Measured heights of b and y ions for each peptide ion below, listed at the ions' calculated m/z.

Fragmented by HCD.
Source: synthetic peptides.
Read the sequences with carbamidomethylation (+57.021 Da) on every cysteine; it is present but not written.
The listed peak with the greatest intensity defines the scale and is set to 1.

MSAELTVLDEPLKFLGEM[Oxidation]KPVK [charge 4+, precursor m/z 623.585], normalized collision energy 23
(980.545, 0.17) "y17^2", (930.021, 0.10) "y16^2", (880.487, 0.28) "y15^2", (823.945, 0.24) "y14^2", (804.428, 0.07) "y7", (787.431, 1.00) "y21^3", (766.431, 0.07) "y13^2", (758.420, 0.76) "y20^3", (734.741, 0.17) "y19^3", (732.360, 0.03) "b7",
(701.910, 0.10) "y12^2", (691.727, 0.24) "y18^3", (654.032, 0.14) "y17^3", (620.350, 0.17) "y16^3", (587.327, 0.10) "y15^3", (532.244, 0.03) "b5", (468.276, 0.03) "y12^3", (219.080, 0.14) "b2"

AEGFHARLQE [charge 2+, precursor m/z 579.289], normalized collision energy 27
(1010.517, 0.04) "b9", (957.490, 0.41) "y8", (900.469, 0.07) "y7", (882.458, 0.13) "b8", (769.374, 0.12) "b7", (753.400, 0.63) "y6", (616.341, 0.58) "y5", (613.273, 0.10) "b6", (545.304, 0.16) "y4", (543.770, 0.22) "y9^2",
(542.236, 0.16) "b5", (505.762, 0.62) "b9^2", (479.249, 1.00) "y8^2", (450.738, 0.13) "y7^2", (441.733, 0.07) "b8^2", (377.204, 0.41) "y6^2", (258.108, 0.25) "b3", (201.087, 0.22) "b2", (148.060, 0.04) "y1"

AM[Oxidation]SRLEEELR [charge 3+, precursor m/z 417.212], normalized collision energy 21
(704.340, 0.02) "b6", (675.331, 0.02) "y5", (589.795, 0.42) "y9^2", (546.288, 0.10) "y4", (516.278, 1.00) "y8^2", (481.716, 0.01) "b8^2", (472.762, 0.02) "y7^2", (462.213, 0.01) "b4", (352.673, 0.05) "b6^2", (288.203, 0.07) "y2",
(288.152, 0.01) "b5^2", (231.610, 0.02) "b4^2", (219.080, 0.08) "b2", (175.119, 0.02) "y1"

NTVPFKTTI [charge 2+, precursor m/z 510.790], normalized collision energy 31
(805.482, 0.18) "y7", (788.430, 0.01) "b7", (706.413, 1.00) "y6", (609.361, 0.11) "y5", (462.292, 0.26) "y4", (403.245, 0.02) "y7^2", (353.710, 0.25) "y6^2", (344.195, 0.01) "b6^2", (334.197, 0.01) "y3", (315.166, 0.15) "b3",
(233.150, 0.03) "y2", (216.098, 0.58) "b2", (132.102, 0.06) "y1"